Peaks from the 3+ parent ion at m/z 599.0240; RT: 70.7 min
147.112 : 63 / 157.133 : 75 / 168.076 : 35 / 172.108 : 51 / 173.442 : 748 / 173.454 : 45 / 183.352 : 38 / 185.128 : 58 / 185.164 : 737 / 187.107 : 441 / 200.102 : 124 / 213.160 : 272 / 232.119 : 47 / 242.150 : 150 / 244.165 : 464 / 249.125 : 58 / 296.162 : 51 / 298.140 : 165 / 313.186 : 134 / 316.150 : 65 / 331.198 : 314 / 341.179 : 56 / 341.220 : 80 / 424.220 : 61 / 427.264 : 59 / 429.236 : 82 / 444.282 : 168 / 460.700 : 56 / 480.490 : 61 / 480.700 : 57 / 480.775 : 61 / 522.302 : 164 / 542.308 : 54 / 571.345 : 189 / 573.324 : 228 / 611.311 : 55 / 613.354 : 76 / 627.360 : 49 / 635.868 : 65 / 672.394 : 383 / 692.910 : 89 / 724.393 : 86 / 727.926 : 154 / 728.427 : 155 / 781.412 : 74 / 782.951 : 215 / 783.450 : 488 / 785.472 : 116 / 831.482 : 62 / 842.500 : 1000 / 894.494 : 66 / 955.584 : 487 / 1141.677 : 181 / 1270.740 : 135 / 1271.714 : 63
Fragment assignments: 842.500 y8, 185.164 a2, 783.450 y14-NH3++, 955.584 y9, 244.165 y2, 672.394 y6, 331.198 y3, 213.160 b2, 573.324 y5, 782.951 y14-H2O++, 571.345 y10++, 1141.677 y10, 444.282 y4, 298.140 internal-EK(cm)-H2O, 728.427 y13++ isotope, 727.926 y13++, 242.150 internal-LQ, 313.186 y3-H2O, 200.102 internal-QA, 785.472 y7, 429.236 internal-LEK(cm), 341.220 b3, 157.133 internal-AL-CO, 635.868 y11++, 316.150 internal-EK(cm), 147.112 y1, 185.128 internal-AL, 172.108 internal-QA-CO, 627.360 y11-NH3++
Top hit: VLQALEK(cm)IGIVEISPK
Match confidence: fair, 75%
Observed mass: 1794.050 Da

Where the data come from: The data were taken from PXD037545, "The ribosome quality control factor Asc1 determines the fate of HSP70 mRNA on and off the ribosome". Source species: Saccharomyces cerevisiae. Asc1-3xFLAG yeast in YPD at 25°C, heat shocked 1 h at 42°C; glass-bead lysis; anti-FLAG M2 bead IP; in-gel trypsin digest; C18 nanoLC with 2-35% acetonitrile gradient; Orbitrap Fusion MS/MS. Cleaved with trypsin. The mass spectrometer was Orbitrap Fusion.